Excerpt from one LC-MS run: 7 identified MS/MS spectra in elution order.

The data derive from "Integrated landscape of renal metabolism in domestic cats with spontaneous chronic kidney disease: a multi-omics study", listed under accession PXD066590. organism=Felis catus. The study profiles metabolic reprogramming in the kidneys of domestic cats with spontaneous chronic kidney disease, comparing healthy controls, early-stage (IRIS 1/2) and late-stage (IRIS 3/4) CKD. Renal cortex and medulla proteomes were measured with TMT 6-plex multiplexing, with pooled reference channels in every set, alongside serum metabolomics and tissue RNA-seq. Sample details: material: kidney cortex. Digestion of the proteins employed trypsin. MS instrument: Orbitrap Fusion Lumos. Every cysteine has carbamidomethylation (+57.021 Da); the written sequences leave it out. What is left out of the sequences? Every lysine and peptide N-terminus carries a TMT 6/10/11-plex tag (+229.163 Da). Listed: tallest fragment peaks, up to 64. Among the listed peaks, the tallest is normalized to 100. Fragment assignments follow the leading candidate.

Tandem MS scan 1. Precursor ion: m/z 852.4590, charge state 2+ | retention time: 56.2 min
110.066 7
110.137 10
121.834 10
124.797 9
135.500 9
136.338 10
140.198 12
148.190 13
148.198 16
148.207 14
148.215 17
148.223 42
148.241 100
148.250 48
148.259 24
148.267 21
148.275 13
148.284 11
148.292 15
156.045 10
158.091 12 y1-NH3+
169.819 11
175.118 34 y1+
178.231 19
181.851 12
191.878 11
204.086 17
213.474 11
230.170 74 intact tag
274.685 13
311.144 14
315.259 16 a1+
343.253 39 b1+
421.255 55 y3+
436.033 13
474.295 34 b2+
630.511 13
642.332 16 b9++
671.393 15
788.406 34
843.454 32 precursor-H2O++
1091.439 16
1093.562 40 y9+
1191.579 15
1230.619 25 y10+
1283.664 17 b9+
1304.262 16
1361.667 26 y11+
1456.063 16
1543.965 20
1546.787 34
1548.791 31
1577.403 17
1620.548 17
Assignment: LMHTQQTVDFVR (90%)
Precursor mass error: +0.4 ppm
Cleavages seen: 5 of 11
Protein's organism: Felis catus
Precursor neutral mass: 1702.903 Da
Residues whose order the peaks leave open: T4-D9, F10-V11

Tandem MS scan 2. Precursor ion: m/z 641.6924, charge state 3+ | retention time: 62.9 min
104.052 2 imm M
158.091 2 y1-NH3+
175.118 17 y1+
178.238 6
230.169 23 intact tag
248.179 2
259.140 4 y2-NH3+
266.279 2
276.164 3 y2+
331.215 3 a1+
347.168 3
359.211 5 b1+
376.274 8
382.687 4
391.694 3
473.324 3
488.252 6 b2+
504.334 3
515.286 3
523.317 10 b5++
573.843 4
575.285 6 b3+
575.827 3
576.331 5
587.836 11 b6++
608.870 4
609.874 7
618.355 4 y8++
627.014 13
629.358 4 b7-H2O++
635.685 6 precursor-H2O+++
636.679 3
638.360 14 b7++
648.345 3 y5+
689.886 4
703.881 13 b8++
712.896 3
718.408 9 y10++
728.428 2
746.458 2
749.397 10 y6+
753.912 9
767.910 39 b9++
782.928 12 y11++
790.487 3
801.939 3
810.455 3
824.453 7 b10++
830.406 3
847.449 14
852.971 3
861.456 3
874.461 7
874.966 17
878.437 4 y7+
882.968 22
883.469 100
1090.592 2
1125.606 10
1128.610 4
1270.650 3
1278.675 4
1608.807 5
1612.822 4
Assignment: EESIKETMQITR (99%)
Precursor mass error: +0.3 ppm
Cleavages seen: 11 of 11
Protein's organism: Felis catus
Precursor neutral mass: 1922.055 Da
Residues whose order the peaks leave open: none

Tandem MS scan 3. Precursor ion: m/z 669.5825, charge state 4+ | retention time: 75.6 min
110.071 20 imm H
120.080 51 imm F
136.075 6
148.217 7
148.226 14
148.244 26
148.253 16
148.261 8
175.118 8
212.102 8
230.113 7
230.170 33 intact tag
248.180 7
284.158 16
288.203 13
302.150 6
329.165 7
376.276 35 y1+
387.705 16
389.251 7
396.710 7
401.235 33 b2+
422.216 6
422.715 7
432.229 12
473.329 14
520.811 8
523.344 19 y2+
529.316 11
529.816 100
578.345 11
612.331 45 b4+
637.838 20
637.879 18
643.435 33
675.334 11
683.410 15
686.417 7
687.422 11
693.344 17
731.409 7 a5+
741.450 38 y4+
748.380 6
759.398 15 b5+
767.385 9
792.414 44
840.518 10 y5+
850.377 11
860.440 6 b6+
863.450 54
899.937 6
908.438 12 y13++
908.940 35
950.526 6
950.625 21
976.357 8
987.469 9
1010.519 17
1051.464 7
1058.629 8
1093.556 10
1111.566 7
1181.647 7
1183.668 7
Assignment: GNPNFTPGEHCEEHVAFFK (90%)
Precursor mass error: +0.2 ppm
Cleavages seen: 8 of 18
Protein's organism: Felis catus
Precursor neutral mass: 2674.301 Da
Residues whose order the peaks leave open: G1-N2, P3-N4, P7-H14, A16-F17

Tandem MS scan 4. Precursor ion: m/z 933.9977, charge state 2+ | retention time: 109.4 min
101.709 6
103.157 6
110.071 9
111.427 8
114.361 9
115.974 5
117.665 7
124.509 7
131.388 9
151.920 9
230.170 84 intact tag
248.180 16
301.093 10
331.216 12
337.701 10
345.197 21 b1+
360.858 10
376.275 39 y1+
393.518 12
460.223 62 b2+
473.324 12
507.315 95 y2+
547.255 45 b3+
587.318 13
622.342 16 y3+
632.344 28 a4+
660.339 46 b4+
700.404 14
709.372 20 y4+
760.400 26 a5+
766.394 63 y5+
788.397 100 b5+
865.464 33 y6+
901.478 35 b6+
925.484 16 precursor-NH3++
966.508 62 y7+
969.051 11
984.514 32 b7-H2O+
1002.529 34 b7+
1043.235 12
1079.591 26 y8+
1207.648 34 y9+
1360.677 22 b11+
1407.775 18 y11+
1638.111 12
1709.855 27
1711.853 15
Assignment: DDSIQITVGSDMK (99%)
Precursor mass error: -0.1 ppm
Cleavages seen: 12 of 12
Protein's organism: Felis catus
Precursor neutral mass: 1865.981 Da
Residues whose order the peaks leave open: none

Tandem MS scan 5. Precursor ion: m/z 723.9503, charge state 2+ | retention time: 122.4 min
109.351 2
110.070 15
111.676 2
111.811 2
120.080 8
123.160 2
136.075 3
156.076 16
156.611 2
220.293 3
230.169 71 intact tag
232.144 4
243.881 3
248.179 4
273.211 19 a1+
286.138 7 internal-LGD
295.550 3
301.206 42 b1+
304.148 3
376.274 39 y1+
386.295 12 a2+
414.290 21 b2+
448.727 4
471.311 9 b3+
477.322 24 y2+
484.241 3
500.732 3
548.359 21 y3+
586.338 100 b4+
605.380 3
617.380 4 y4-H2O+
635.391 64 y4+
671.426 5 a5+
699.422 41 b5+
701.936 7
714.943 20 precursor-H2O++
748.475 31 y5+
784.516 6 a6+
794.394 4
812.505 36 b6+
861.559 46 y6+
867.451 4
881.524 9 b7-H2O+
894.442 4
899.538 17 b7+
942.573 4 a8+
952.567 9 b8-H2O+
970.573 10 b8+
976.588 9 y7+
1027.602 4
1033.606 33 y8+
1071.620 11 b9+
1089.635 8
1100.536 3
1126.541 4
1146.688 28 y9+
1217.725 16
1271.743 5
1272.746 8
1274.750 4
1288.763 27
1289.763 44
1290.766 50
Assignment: ALGDLISATK (99%)
Precursor mass error: +0.1 ppm
Cleavages seen: 9 of 9
Protein's organism: Felis catus
Precursor neutral mass: 1445.886 Da
Residues whose order the peaks leave open: none

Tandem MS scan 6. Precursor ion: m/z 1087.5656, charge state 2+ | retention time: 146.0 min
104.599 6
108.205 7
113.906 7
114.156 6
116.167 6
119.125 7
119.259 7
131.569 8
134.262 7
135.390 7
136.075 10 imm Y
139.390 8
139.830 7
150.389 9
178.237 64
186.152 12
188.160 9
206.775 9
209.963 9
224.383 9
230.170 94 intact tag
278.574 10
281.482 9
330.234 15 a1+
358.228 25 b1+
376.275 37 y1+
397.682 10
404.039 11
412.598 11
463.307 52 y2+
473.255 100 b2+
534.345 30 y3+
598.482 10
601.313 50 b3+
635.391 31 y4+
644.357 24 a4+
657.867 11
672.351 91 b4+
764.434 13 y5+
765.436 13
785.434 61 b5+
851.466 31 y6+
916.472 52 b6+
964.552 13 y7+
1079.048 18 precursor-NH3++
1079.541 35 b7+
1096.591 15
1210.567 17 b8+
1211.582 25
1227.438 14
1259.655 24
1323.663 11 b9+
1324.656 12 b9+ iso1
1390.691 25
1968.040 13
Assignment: QDQAIMYMLSETASK (99%)
Precursor mass error: +0.1 ppm
Cleavages seen: 14 of 14
Protein's organism: Felis catus
Precursor neutral mass: 2173.117 Da
Residues whose order the peaks leave open: none

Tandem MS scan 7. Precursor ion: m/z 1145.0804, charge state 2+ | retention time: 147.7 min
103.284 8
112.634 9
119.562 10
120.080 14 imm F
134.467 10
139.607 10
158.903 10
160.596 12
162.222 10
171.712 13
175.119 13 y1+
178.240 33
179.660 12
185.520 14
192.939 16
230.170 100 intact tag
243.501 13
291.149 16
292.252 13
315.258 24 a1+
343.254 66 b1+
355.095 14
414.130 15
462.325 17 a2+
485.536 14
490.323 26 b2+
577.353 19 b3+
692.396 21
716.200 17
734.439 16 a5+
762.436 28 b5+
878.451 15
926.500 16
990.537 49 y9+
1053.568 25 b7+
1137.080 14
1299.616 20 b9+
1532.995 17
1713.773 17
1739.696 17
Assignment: LFSNAYQMDLGGCITTLR (90%)
Precursor mass error: -1.5 ppm
Cleavages seen: 7 of 17
Protein's organism: Felis catus
Precursor neutral mass: 2288.146 Da
Residues whose order the peaks leave open: N4-A5, Y6-Q7, M8-D9, L10-L17